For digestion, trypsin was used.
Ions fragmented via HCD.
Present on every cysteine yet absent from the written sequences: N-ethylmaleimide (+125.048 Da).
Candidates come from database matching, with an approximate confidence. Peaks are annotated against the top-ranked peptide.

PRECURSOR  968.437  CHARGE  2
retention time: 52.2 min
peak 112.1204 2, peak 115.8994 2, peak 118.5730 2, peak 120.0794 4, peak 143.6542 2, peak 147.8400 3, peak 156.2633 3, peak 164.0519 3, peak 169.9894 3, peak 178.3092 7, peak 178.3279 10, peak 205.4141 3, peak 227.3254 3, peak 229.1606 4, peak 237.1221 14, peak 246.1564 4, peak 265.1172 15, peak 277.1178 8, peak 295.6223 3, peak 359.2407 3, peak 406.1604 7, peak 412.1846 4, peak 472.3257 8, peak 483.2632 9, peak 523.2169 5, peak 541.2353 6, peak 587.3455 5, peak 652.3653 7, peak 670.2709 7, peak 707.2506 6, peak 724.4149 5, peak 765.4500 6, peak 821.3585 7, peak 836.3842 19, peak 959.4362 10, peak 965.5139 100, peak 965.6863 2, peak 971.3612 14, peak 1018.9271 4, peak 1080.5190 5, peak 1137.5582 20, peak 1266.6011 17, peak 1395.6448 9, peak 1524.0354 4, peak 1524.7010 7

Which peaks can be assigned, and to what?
{"246.1564": "y2 +AR", "359.2407": "y3 +L", "472.3257": "y4 +L", "587.3455": "y5 +D", "724.4149": "y6 +H", "965.5139": "y9 +PGS", "483.2632": "y9²⁺", "1137.5582": "y11 +GD", "1266.6011": "y12 +E", "1395.6448": "y13 +E", "1524.7010": "y14 +E", "836.3842": "y15²⁺ +F", "265.1172": "b2 +TY", "412.1846": "b3 +F", "541.2353": "b4 +E", "670.2709": "b5 +E", "971.3612": "b8 +EGD", "523.2169": "b4-H2O", "237.1221": "a2", "959.4362": "precursor-H2O²⁺", "277.1178": "internal FE", "406.1604": "internal FEE", "120.0794": "imm(F)"}

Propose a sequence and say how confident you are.
TYFEEEGDPGSHDLLAR, probability 99%